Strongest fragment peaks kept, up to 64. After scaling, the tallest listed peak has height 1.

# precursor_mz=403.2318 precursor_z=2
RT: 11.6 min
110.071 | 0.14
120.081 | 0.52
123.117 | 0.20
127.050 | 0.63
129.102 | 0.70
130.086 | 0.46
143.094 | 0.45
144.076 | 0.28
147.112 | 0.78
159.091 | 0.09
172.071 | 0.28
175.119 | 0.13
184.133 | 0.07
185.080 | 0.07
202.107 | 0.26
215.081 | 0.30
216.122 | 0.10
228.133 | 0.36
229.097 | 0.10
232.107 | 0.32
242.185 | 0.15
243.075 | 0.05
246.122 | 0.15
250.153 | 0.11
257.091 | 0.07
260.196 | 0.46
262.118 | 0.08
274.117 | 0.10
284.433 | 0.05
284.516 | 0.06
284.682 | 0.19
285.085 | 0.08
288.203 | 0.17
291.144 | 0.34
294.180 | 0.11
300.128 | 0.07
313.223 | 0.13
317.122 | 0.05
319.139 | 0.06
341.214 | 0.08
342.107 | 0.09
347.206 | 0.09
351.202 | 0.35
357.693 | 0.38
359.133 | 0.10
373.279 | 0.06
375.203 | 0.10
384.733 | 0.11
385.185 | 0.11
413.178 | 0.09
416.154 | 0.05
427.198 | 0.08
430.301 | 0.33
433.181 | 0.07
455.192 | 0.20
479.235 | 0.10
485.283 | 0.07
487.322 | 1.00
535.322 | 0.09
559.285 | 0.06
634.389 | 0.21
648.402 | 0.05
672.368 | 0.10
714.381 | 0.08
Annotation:
mz,ion
120.081,imm F
129.102,y1-H2O
130.086,y1-NH3
144.076,a1
147.112,y1
172.071,b1
228.133,int(GGL)
242.185,y2-H2O
260.196,y2
262.118,int(FGG)
291.144,a2
319.139,b2
341.214,int(GGLI)
359.133,b3-NH3
373.279,y3
375.203,int(FGGL)
416.154,b4-NH3
430.301,y4
433.181,b4
487.322,y5
634.389,y6
Best match: (cam)-NFGGLIK, 85%
Share of listed intensity explained: 51% | Bond coverage: 6 of 6 | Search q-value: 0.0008 | Neutral mass: 804.449 Da | Residues whose order the peaks leave open: none

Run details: The study covers Dictyostelium discoideum and Salmonella enterica subsp. enterica serovar Typhimurium str. 14028S. Recorded for this sample: fraction: gel slice 7. Protease: trypsin. Spectra were acquired by HCD fragmentation; the instrument was Q Exactive.